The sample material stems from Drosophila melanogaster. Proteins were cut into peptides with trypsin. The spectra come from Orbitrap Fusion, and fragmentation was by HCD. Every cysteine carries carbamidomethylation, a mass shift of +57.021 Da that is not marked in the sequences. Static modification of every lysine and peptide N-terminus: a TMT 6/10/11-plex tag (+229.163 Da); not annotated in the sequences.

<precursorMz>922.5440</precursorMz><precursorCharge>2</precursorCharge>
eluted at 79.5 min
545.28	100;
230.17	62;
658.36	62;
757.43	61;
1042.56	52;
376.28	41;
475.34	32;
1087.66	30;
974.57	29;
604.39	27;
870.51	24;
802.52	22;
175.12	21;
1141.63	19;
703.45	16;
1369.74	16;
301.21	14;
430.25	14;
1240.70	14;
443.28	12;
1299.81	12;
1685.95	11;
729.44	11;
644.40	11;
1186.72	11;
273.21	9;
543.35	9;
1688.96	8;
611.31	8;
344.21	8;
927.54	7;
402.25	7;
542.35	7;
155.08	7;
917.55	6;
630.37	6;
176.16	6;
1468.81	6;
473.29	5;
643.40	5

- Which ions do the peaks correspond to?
  376.28,y1
475.34,y2
604.39,y3
703.45,y4
802.52,y5
917.55,y6
974.57,y7
1087.66,y8
1186.72,y9
1299.81,y10
301.21,b1
430.25,b2
545.28,b3
658.36,b4
757.43,b5
870.51,b6
927.54,b7
1042.56,b8
1141.63,b9
1240.70,b10
1369.74,b11
1468.81,b12
273.21,a1
402.25,a2
630.37,a4
729.44,a5
230.17,intact tag

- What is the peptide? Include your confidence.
  1. AEDLVLGDVVEVK: 0.99

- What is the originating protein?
  Sodium/potassium-transporting ATPase subunit alpha (Atpalpha, P13607), residues 200 to 212 (other genes whose proteins hold it: 4).

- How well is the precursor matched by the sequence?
  By calculation the m/z is 922.5427, which means an error of +1.4 ppm.

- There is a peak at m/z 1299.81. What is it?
  The ion at m/z 1299.81 is y10, corresponding to the last 10 residues (LVLGDVVEVK), charge 1+.

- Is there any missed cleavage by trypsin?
  Missed cleavages: none.